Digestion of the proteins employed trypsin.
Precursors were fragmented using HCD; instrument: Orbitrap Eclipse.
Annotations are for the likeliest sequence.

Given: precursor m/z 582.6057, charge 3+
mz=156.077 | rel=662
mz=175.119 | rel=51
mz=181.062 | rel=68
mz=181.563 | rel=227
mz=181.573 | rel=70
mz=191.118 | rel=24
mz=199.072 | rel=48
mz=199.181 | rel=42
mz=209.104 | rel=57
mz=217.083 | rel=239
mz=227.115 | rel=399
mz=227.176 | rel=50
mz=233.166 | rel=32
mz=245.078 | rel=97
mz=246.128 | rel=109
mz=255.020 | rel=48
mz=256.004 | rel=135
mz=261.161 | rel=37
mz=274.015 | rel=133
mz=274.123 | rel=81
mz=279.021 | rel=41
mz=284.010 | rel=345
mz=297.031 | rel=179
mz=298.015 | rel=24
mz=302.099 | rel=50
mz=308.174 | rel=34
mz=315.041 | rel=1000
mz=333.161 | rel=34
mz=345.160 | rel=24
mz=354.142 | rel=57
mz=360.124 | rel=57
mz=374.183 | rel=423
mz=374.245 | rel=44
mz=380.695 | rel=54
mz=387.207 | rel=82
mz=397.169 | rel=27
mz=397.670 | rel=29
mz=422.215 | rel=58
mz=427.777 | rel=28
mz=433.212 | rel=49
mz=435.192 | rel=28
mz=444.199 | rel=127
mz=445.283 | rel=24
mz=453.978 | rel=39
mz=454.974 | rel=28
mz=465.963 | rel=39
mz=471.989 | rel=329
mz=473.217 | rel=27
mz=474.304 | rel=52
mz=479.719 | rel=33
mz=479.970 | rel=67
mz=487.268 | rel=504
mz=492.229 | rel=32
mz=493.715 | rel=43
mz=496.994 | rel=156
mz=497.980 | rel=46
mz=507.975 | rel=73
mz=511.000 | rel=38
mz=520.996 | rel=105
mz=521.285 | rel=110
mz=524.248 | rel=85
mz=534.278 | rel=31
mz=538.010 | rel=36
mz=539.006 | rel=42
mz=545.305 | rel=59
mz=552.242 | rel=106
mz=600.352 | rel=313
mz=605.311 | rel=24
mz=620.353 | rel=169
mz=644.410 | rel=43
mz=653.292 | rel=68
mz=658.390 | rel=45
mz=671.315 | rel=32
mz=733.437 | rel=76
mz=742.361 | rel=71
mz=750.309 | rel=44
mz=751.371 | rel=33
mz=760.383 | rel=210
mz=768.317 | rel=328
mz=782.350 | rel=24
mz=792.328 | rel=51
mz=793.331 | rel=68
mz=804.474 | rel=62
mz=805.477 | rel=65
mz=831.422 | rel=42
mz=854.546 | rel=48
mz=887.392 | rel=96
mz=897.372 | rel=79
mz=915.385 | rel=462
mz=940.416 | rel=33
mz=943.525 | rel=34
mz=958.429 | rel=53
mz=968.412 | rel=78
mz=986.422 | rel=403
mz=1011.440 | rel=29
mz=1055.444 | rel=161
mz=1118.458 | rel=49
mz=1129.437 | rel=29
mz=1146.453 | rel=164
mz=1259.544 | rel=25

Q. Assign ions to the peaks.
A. 156.077 y1 +H, 227.115 y2 +A, 374.183 y3 +F, 487.268 y4 +L, 600.352 y5 +L, 760.383 y6 +C[+57.0215], 380.695 y6 2+, 831.422 y7 +A, 751.371 y13 2+, 245.078 b2 +DE, 302.099 b3 +G, 552.242 b5 +LH, 653.292 b6 +T, 768.317 b7 +D, 915.385 b8 +F, 986.422 b9 +A, 493.715 b9 2+, 1146.453 b10 +C[+57.0215], 1259.544 b11 +L, 209.104 y2-H2O, 742.361 y13-H2O 2+, 397.169 b4-H2O, 750.309 b7-H2O, 897.372 b8-H2O, 968.412 b9-H2O, 217.083 a2, 524.248 a5, 887.392 a8, 958.429 a9, 1118.458 a10, 199.181 internal LL-CO, 227.176 internal LL, 233.166 internal LF-CO, 246.128 internal C[+57.0215]L-CO, 261.161 internal LF, 274.123 internal C[+57.0215]L, 308.174 internal GLH, 345.160 internal AC[+57.0215]L, 354.142 internal HTD, 374.245 internal LLF, 387.207 internal C[+57.0215]LL, 435.192 internal TDFA, 445.283 internal LLFA, 492.229 internal FAC[+57.0215]L, 534.278 internal C[+57.0215]LLF

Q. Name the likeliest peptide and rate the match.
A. DEGLHTDFAC[+57.0215]LLFAH, 0.99

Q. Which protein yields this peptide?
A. Ribonucleoside-diphosphate reductase small chain 1 (RNR2, P09938), residues 272 to 286.

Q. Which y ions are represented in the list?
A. y1, y2, y3, y4, y5, y6, y7 and y13.